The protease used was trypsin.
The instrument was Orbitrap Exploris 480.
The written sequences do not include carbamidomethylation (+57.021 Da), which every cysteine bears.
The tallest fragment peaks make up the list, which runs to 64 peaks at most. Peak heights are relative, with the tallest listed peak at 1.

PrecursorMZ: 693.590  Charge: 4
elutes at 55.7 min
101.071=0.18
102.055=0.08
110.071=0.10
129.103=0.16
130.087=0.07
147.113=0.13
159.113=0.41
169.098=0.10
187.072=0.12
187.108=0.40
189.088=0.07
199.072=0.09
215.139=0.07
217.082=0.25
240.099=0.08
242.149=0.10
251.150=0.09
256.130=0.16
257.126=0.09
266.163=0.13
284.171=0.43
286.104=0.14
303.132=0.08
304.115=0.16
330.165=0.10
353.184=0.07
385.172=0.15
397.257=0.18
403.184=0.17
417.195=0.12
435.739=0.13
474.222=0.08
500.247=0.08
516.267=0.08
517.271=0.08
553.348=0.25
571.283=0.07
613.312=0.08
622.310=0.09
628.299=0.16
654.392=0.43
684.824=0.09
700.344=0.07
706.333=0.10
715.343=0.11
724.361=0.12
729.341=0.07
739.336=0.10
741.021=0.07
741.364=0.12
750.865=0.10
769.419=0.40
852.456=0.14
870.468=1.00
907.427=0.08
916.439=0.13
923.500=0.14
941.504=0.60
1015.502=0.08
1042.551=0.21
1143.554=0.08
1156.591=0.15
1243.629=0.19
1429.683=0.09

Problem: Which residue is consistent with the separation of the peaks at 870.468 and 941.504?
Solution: The residue matching the gap of 71.036 is alanine (A), residue mass 71.037.

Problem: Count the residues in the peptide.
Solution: Length: 26 residues.

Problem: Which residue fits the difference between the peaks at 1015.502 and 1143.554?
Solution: The match is glutamine (Q): gap 128.052, residue mass 128.059.

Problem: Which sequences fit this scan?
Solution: VSSEIQQKDQQAGESNTATDTGVIHK
ID confidence: very high

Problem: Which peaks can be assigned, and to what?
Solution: 101.071 is immonium Q; 102.055 is immonium E; 110.071 is immonium H; 129.103 is y_1-18; 130.087 is y_1-17; 147.113 is y_1; 159.113 is a_2; 169.098 is b_2-18; 187.072 is int. GE; 187.108 is b_2; 189.088 is int. SE-28; 199.072 is int. SE-18; 217.082 is int. SE; 242.149 is int. IQ; 251.150 is int. IH; 256.130 is b_3-18; 257.126 is int. QQ; 266.163 is y_2-18; 284.171 is y_2; 286.104 is int. SSE-18; 303.132 is int. SNT; 304.115 is int. SSE; 330.165 is int. SEI; 385.172 is b_4-18; 397.257 is y_3; 403.184 is b_4; 417.195 is int. SSEI; 435.739 is y_8^2+; 500.247 is int. QQKD; 516.267 is b_5; 553.348 is y_5; 613.312 is y_12-18^2+; 622.310 is y_12^2+; 654.392 is y_6; 700.344 is b_13^2+; 706.333 is y_14-18^2+; 715.343 is y_14^2+; 750.865 is y_15^2+; 769.419 is y_7; 852.456 is y_8-18; 870.468 is y_8; 907.427 is b_17-17^2+; 923.500 is y_9-18; 941.504 is y_9; 1015.502 is b_9; 1042.551 is y_10; 1143.554 is b_10; 1156.591 is y_11; 1243.629 is y_12; 1429.683 is y_14

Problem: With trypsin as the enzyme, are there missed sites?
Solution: 1; cleavage was missed after K8.

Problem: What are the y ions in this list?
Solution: y1, y2, y3, y5, y6, y7, y8, y9, y10, y11, y12, y14 and y15.